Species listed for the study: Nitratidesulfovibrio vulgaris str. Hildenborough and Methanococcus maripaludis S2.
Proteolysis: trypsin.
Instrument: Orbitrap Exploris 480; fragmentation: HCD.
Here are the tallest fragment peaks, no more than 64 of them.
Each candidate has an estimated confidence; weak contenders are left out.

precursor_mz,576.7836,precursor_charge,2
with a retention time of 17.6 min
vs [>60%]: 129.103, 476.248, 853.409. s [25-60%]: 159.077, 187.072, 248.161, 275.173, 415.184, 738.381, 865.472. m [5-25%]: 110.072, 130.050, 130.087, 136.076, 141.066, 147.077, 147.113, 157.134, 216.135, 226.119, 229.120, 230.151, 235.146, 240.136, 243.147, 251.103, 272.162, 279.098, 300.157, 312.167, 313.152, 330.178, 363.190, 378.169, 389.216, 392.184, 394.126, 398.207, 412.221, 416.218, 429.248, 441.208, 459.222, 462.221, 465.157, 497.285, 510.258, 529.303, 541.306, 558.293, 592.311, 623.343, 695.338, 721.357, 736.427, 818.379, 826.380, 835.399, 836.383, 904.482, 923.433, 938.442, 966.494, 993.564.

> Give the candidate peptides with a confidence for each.
* DAIDYVSNKQ: firm, 99%

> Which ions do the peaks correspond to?
y1-NH3 130.050
Y immonium 136.076
y1 147.077
a2 159.077
b2 187.072
internal ID 229.120
internal NK 243.147
internal DY-CO 251.103
a3 272.162
y2 275.173
internal DY 279.098
b3 300.157
internal SNK-H2O 312.167
internal SNK 330.178
internal DYV 378.169
y3 389.216
internal IDY 392.184
b4 415.184
internal VSNK 429.248
y4-NH3 459.222
y4 476.248
y5-NH3 558.293
y6-NH3 721.357
y6 738.381
y7-H2O 835.399
y7-NH3 836.383
y7 853.409
y8 966.494
Probably co-isolated: ASKEILFDTK (2+, m/z 576.32): y1 147.113, y2 248.161, y3 363.190, b4 416.218, y4 510.258, b5 529.303, y5 623.343, y6 736.427, y7 865.472, b8 904.482, y8 993.564